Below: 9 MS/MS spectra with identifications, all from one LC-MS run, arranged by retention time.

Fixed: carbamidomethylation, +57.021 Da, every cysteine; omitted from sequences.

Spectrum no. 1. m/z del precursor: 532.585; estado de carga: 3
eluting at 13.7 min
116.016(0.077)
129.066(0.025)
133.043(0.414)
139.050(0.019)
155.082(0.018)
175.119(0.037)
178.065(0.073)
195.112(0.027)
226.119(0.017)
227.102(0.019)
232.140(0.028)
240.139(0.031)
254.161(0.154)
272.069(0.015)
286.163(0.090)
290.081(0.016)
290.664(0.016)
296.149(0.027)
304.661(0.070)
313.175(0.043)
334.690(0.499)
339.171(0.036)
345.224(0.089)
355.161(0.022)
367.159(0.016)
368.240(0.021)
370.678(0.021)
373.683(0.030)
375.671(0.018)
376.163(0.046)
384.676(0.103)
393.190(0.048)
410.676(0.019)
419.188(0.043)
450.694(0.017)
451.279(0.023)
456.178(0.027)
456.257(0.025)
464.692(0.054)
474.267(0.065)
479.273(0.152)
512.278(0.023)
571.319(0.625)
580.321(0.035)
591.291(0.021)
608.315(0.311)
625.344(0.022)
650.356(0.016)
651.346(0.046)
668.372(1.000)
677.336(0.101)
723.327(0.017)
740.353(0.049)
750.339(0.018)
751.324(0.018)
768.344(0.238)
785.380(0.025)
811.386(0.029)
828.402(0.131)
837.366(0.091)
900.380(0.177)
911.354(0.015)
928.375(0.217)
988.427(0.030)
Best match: RPPQECCPPELGR
Posterior probability: 99%
Formula: C65H106N22O21S2; Observed mass: 1594.733 Da
Ions assigned:
- y(6), 668.372
- y(5), 571.319
- y(6)^2, 334.690
- imm(C(cam)), 133.043
- b(5), 608.315
- b(6), 768.344
- b(7), 928.375
- a(7), 900.380
- b(2), 254.161
- b(4), 479.273
- y(7), 828.402
- b(6)^2, 384.676
- y(5)^2, 286.163
- y(3), 345.224
- b(5)^2, 304.661
- y(4), 474.267
- b(7)^2, 464.692
- a(6), 740.353
- b(6)-17^2, 376.163
- y(6)-17, 651.346
- y(1), 175.119
- a(5), 580.321
- b(4)^2, 240.139
- y(8), 988.427
- y(2), 232.140
- b(7)-17^2, 456.178
- b(5)-17^2, 296.149
- internal PP, 195.112
- y(4)-18, 456.257
- a(4), 451.279
- internal PQE, 355.161
- b(5)-17, 591.291
- internal PE, 227.102
- b(6)-18^2, 375.671
- b(6)-17, 751.324
- b(6)-18, 750.339
- internal PQ, 226.119
- y(6)-18, 650.356
- internal EC, 290.081
- b(7)-17, 911.354
- internal EC-18, 272.069

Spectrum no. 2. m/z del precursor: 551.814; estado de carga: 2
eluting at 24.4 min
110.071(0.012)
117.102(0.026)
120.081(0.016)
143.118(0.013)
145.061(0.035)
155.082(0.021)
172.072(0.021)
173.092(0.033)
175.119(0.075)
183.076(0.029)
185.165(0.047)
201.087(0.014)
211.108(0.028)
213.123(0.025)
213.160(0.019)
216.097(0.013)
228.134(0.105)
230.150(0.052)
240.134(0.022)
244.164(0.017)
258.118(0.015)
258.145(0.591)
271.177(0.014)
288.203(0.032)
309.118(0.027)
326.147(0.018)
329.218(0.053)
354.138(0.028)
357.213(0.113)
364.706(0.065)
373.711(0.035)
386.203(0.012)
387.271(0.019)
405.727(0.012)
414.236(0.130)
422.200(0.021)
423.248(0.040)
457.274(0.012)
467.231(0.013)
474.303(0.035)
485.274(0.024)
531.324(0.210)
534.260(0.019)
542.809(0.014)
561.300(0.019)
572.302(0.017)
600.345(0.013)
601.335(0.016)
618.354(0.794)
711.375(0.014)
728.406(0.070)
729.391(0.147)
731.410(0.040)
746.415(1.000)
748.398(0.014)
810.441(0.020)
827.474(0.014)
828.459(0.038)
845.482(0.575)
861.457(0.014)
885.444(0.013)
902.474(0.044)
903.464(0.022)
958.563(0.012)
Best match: SGIVQSGSVIR
Posterior probability: 99%
Formula: C46H83N15O16; Observed mass: 1101.613 Da
Ions assigned:
- y(7), 746.415
- y(6), 618.354
- b(3), 258.145
- y(8), 845.482
- y(5), 531.324
- y(7)-17, 729.391
- y(8)-18^2, 414.236
- b(4), 357.213
- internal VQ, 228.134
- y(1), 175.119
- y(7)-18, 728.406
- y(7)-18^2, 364.706
- a(4), 329.218
- a(3), 230.150
- internal IV-28, 185.165
- y(8)^2, 423.248
- y(8)-17, 828.459
- y(7)^2, 373.711
- y(4), 474.303
- b(2), 145.061
- y(2), 288.203
- b(5), 485.274
- b(3)-18, 240.134
- y(3), 387.271
- internal IV, 213.160
- b(6), 572.302
- y(6)-17, 601.335
- prec-18^2, 542.809
- y(2)-17, 271.177
- y(8)-18, 827.474
- internal QS, 216.097
- y(6)-18, 600.345
- y(9), 958.563
- y(4)-17, 457.274

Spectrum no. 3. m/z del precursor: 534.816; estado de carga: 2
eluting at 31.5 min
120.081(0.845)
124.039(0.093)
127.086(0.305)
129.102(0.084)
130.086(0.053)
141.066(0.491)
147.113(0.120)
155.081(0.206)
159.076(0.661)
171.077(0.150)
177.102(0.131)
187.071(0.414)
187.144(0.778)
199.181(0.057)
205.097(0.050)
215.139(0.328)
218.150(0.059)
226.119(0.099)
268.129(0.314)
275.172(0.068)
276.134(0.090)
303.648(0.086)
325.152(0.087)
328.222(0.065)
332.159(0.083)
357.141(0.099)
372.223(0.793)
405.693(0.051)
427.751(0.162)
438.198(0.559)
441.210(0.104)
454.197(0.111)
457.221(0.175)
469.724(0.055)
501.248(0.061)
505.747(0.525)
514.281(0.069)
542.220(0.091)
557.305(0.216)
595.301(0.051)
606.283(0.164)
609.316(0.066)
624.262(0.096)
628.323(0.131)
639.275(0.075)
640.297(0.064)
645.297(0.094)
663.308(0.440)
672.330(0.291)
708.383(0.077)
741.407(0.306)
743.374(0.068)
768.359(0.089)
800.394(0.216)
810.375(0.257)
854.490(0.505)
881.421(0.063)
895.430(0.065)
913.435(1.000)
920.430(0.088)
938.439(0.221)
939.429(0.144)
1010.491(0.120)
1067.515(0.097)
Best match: TLLLNHMVK
Posterior probability: 99%
Formula: C48H85N13O12S; From protein: Transforming growth factor-beta-induced protein ig-h3 (Tgfbi, D4A8G5); Observed mass: 1067.617 Da
Ions assigned:
- a(2), 187.144
- y(7), 854.490
- b(2), 215.139
- y(6), 741.407
- y(7)^2, 427.751
- y(5), 628.323
- y(1), 147.113
- y(1)-18, 129.102
- y(4), 514.281
- b(3), 328.222
- y(1)-17, 130.086

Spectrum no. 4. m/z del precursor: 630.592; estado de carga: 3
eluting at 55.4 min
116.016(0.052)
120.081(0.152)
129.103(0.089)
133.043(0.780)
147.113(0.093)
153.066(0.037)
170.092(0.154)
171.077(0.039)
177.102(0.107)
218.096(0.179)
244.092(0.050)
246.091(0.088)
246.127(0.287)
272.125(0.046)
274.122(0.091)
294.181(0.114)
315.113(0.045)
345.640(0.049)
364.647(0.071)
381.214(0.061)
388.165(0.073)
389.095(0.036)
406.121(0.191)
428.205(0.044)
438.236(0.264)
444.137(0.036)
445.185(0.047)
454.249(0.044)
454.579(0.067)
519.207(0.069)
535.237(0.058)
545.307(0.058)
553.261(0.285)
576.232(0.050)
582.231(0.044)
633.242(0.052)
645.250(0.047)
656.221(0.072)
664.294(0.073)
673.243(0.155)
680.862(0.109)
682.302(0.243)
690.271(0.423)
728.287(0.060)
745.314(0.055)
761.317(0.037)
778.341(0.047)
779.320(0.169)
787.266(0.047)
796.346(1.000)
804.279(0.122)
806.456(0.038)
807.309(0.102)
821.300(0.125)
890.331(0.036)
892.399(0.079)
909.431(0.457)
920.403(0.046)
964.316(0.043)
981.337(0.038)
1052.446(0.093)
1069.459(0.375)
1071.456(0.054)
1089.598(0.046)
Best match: NMCLNGMCINEDGSFK
Posterior probability: 99%
Formula: C75H120N22O27S4; Observed mass: 1888.754 Da
Ions assigned:
- y(7), 796.346
- imm(C(cam)), 133.043
- y(8), 909.431
- b(6), 690.271
- y(9), 1069.459
- internal CL-28, 246.127
- y(5), 553.261
- y(4), 438.236
- y(6), 682.302
- b(3), 406.121
- a(2), 218.096
- y(7)-17, 779.320
- b(6)-17, 673.243
- imm(F), 120.081
- b(7), 821.300
- b(7)-17, 804.279
- y(2), 294.181
- y(9)-17, 1052.446
- y(1), 147.113
- internal CL, 274.122
- y(1)-18, 129.103
- b(2), 246.091
- y(8)-17, 892.399
- internal CLN, 388.165
- y(6)-18, 664.294
- b(4), 519.207
- y(3), 381.214
- y(9)^2, 535.237
- b(5), 633.242
- internal NE, 244.092
- y(7)-18, 778.341
- internal CLNG, 445.185
- b(8)-17, 964.316
- b(8), 981.337
- b(3)-17, 389.095

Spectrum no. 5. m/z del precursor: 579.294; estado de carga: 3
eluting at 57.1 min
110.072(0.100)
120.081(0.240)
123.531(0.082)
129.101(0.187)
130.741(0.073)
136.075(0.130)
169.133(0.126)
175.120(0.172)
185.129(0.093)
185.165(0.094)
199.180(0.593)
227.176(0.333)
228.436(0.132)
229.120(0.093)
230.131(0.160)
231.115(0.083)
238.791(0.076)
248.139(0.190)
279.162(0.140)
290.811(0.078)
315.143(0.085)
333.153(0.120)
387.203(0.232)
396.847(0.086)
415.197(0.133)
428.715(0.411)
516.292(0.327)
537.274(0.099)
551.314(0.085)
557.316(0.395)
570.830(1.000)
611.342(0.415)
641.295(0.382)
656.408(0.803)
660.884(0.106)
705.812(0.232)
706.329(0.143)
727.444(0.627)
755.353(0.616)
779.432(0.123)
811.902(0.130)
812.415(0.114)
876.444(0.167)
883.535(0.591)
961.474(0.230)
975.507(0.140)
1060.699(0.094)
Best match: LLVEFYDSPDPERR
Posterior probability: 99%
Formula: C78H118N20O25; From protein: 1-acylglycerol-3-phosphate O-acyltransferase 5 (Agpat5, A0ABK0M2Y8); Observed mass: 1734.860 Da
Ions assigned:
- y(12)^2, 755.353
- a(2), 199.180
- y(7)^2, 428.715
- y(4), 557.316
- y(10)^2, 641.295
- b(2), 227.176
- imm(F), 120.081
- y(11)^2, 705.812
- y(1), 175.120
- y(4)^2, 279.162
- imm(Y), 136.075
- y(13)^2, 811.902
Likely interfering peptide: QFGVAPLTVAR, 2+, precursor 579.83. Ions: b(3) 333.153, y(6) 656.408, y(7) 727.444, y(9) 883.535

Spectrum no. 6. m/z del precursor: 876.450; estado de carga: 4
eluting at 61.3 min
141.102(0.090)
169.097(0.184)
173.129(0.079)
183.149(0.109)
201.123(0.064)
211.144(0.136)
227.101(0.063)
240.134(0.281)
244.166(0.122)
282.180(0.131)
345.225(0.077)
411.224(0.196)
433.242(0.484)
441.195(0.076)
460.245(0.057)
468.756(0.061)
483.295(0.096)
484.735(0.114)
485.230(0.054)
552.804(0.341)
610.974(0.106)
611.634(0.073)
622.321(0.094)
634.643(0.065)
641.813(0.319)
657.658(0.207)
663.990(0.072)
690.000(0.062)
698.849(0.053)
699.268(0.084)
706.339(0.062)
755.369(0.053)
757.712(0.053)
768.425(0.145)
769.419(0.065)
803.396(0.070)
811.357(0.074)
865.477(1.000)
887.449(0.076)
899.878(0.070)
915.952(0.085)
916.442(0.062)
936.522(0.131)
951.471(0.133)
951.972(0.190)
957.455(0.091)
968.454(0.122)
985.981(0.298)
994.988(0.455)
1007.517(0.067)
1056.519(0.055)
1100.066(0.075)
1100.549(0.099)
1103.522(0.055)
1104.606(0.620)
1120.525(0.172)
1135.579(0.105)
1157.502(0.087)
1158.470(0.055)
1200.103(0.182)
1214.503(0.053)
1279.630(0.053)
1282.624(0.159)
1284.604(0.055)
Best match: LPEDDEPPARPPPPPPAGASPLAEPAAPPSTPAAPK
Posterior probability: 90%
Formula: C158H244N40O50; From protein: Reticulon-4 (Rtn4, Q9JK11); Observed mass: 3501.771 Da
Ions assigned:
- y(9), 865.477
- y(12), 1104.606
- y(9)^2, 433.242
- b(20)^2, 994.988
- y(12)^2, 552.804
- b(20)-18^2, 985.981
- internal PAA, 240.134
- internal PLAE, 411.224
- b(19)^2 13C, 951.972
- internal PA, 169.097
- b(24)^2, 1200.103
- b(10), 1120.525
- y(8), 768.425
- b(2), 211.144
- b(19)^2, 951.471
- internal PLA, 282.180
- y(10), 936.522
- y(2), 244.166
- a(2), 183.149
- b(23)^2, 1135.579
- y(5), 483.295
- internal PA-28, 141.102
- b(18)^2, 915.952
- b(17)^2, 887.449
- b(22)^2, 1100.066
- b(15)^2, 803.396
- internal PE, 227.101
- b(13)^2, 706.339
- y(10)^2, 468.756
- y(10)-17^2, 460.245

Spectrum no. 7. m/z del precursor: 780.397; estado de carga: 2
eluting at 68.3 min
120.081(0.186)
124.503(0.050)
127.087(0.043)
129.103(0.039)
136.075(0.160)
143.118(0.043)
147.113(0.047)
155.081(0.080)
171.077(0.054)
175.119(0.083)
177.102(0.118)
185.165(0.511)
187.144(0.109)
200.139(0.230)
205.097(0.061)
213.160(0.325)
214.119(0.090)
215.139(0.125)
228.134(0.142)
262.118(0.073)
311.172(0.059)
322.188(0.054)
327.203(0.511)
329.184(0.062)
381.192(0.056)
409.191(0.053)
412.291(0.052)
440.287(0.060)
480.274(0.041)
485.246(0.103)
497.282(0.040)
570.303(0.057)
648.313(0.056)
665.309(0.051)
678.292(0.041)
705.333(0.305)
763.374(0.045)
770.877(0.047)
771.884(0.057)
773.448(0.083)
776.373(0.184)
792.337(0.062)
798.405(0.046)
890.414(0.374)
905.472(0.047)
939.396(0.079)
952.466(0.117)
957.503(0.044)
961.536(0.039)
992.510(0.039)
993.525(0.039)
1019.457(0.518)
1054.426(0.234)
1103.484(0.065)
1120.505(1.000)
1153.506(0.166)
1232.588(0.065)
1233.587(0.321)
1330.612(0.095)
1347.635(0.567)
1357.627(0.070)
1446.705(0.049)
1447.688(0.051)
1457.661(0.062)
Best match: IVNLTENAGYYFR
Posterior probability: 99%
Formula: C72H106N18O21; From protein: Titin (Ttn, A0A8I5ZUN3); Observed mass: 1558.779 Da
Ions assigned:
- y(9), 1120.505
- y(11), 1347.635
- y(8), 1019.457
- a(2), 185.165
- b(3), 327.203
- y(7), 890.414
- b(2), 213.160
- y(10), 1233.587
- y(5), 705.333
- internal NL-28, 200.139
- imm(F), 120.081
- y(6), 776.373
- imm(Y), 136.075
- internal NL, 228.134
- internal LT, 215.139
- internal LT-28, 187.144
- y(3), 485.246
- y(11)-17, 1330.612
- internal VN, 214.119
- y(1), 175.119
- y(9)-17, 1103.484
- internal NLT, 329.184
- b(4), 440.287
- internal NLT-18, 311.172
- prec-17^2, 771.884
- y(4), 648.313
- y(2), 322.188
- a(4), 412.291
- y(11)-18^2, 665.309
- y(12), 1446.705
Likely interfering peptide: GFGFVDFNSEEDAK, 2+, precursor 781.35. Ions: y(1) 147.113, b(2) 205.097, b(3) 262.118, y(6) 678.292, y(7) 792.337, y(9) 1054.426, y(10) 1153.506

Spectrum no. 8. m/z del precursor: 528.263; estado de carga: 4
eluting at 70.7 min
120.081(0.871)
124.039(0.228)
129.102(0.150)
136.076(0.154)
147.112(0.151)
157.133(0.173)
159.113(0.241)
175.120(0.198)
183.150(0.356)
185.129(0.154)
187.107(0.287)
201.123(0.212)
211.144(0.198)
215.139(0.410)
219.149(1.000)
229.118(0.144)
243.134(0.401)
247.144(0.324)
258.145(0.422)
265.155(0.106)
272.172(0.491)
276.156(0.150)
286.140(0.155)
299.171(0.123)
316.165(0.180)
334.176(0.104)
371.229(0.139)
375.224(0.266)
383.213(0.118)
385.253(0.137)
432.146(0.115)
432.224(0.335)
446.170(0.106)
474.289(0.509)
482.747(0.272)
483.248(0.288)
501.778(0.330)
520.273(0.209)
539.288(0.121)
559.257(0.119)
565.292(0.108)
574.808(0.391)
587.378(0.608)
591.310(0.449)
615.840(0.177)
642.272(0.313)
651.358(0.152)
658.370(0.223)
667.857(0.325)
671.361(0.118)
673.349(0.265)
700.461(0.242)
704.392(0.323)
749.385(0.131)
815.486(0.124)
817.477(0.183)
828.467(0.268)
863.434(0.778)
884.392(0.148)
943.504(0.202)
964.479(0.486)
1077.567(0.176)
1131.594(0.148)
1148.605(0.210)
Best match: GM(ox)TGTLSTDDLNALIAHAHR
Posterior probability: 90%
Formula: C87H144N28O31S; From protein: MICOS complex subunit MIC60 (Immt, A6IA90); Observed mass: 2109.023 Da
Ions assigned:
- y(5), 591.310
- y(9)^2, 501.778
- y(6), 704.392
- y(12)^2, 673.349
- y(4), 520.273
- y(1), 175.120
- y(7), 817.477
- y(11)^2, 615.840
- b(6)-18, 559.257
- y(3), 383.213
- b(5)-18, 446.170
Likely interfering peptide: LEPISNDDLLVVEK, 3+, precursor 528.62. Ions: y(1) 147.112, b(2) 243.134, y(2) 276.156, y(3) 375.224, y(4) 474.289, y(5) 587.378, y(6) 700.461, y(7) 815.486, b(8) 884.392

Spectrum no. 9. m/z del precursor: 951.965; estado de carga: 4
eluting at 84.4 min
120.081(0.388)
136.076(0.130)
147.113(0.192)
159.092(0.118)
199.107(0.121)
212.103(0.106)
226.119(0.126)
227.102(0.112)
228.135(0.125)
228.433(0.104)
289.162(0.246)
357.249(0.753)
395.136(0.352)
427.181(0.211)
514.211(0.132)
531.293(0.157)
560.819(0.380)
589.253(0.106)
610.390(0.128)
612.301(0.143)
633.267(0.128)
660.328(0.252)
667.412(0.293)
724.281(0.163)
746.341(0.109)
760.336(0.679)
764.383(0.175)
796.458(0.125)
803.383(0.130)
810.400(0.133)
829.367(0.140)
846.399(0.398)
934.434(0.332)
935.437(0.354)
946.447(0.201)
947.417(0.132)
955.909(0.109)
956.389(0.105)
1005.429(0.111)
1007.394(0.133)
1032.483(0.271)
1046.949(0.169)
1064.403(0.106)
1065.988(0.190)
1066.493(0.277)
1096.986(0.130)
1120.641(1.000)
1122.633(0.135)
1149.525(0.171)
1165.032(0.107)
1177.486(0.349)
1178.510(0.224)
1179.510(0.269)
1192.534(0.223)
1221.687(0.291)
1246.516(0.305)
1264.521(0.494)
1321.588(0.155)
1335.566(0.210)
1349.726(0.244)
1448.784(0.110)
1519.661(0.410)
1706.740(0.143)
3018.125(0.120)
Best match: GSETSHCFTGLSPEAEYGVTVFVQTPNLEGPGVPIK
Posterior probability: 90%
Formula: C169H258N42O56S; From protein: Collagen type XII alpha 1 chain (Col12a1, A0A0G2KAJ7); Observed mass: 3803.831 Da
Ions assigned:
- y(11), 1120.641
- y(3), 357.249
- b(12), 1264.521
- imm(F), 120.081
- y(11)^2, 560.819
- b(11), 1177.486
- b(12)-18, 1246.516
- y(7), 667.412
- y(12), 1221.687
- y(13), 1349.726
- internal PEAE, 427.181
- y(1), 147.113
- b(20)-18^2, 1046.949
- b(9), 1007.394
- imm(Y), 136.076
- y(6), 610.390
- internal VQ, 228.135
- y(8), 796.458
- internal TP, 199.107
- internal PE, 227.102
- b(19)^2, 1005.429
- y(14), 1448.784
- b(18)^2, 955.909
- b(11)^2, 589.253
- internal PN, 212.103
- b(10), 1064.403

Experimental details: Organism: Rattus norvegicus. The study profiles the proteins in two decellularized rat-derived scaffolds to judge their capacity to induce vascular regeneration as vascular grafts. It compares a decellularized polycaprolactone fiber skeleton reinforced biotube with decellularized thoracic artery using label-free proteomics. Experimental condition: material: decellularized polycaprolactone fiber reinforced biotube. Protease used: trypsin. Instrument and fragmentation method: Orbitrap Fusion, HCD.